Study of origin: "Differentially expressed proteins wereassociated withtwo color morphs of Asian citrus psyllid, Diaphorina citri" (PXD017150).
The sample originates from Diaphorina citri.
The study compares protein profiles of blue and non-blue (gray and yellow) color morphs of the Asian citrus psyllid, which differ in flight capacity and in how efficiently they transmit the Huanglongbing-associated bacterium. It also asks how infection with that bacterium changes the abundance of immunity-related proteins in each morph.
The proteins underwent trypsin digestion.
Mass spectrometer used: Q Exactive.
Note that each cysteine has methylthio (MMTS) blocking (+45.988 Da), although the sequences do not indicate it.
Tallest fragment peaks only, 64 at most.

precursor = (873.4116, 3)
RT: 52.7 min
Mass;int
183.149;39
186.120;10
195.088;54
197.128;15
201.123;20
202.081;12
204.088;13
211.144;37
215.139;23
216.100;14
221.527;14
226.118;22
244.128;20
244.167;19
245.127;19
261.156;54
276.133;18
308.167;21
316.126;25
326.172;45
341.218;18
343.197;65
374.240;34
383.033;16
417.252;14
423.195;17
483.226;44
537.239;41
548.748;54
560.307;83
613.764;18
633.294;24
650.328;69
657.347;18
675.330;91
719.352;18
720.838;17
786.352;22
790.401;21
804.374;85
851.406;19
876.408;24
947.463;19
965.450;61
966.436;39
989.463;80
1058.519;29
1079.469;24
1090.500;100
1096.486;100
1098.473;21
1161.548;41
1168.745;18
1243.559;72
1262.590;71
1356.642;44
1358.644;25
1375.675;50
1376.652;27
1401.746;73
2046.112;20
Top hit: GHLDNISNNMFLTATNAEN[Deamidated]GELNK (0.99)
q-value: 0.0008 | From protein: Aconitate hydratase, mitochondrial (LOC103510188, A0A3Q0IZI1) | Position in protein: 614-637 | Taxon: Diaphorina citri | Observed mass: 2617.213 Da | Order not shown by the fragments: G1-H2, S7-N8, N16-A17, G20-E21, N23-K24
Annotated peaks: 261.156 is y2, 374.240 is y3, 560.307 is y5, 675.330 is y6, 804.374 is y7, 989.463 is y9, 1090.500 is y10, 1161.548 is y11, 1262.590 is y12, 1375.675 is y13, 195.088 is b2, 308.167 is b3, 423.195 is b4, 537.239 is b5, 650.328 is b6, 851.406 is b8, 965.450 is b9, 483.226 is b9++, 1096.486 is b10, 548.748 is b10++, 1243.559 is b11, 1356.642 is b12, 244.128 is y2-NH3, 786.352 is y7-H2O, 1358.644 is y13-NH3, 633.294 is b6-NH3, 719.352 is b7-H2O, 1079.469 is b10-NH3, 613.764 is b11-NH3++, 720.838 is b13-NH3++, 197.128 is int(LT-H2O), 201.123 is int(IS), 202.081 is int(SN), 215.139 is int(LT), 216.100 is int(TN), 316.126 is int(SNN)